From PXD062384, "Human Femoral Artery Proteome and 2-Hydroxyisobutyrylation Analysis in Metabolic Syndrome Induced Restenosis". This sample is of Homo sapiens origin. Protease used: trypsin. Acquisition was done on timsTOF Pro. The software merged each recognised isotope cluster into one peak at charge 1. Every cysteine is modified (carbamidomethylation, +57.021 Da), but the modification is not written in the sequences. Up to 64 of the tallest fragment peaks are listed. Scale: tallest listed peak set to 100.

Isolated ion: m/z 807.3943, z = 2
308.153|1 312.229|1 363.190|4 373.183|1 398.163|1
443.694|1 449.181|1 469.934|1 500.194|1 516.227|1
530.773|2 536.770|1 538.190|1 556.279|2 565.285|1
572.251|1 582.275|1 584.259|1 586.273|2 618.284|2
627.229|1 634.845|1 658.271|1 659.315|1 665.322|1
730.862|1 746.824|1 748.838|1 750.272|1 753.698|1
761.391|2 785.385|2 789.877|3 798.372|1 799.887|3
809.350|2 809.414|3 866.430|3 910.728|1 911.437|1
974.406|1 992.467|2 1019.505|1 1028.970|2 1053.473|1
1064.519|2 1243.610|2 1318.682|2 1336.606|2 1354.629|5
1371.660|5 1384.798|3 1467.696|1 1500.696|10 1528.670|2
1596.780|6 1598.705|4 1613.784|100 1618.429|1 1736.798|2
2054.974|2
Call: LEQGENVFLQATDK + a sodium ion in place of a proton (+21.982 Da) (site open) 0.40
Neutral mass: 1612.774 Da
Ion assignments:
363.190: y(3)
798.372: precursor-H2O++
1243.610: y(11)
1354.629: y(12)-NH3
1371.660: y(12)
1467.696: b(13)
1500.696: y(13)
1613.784: precursor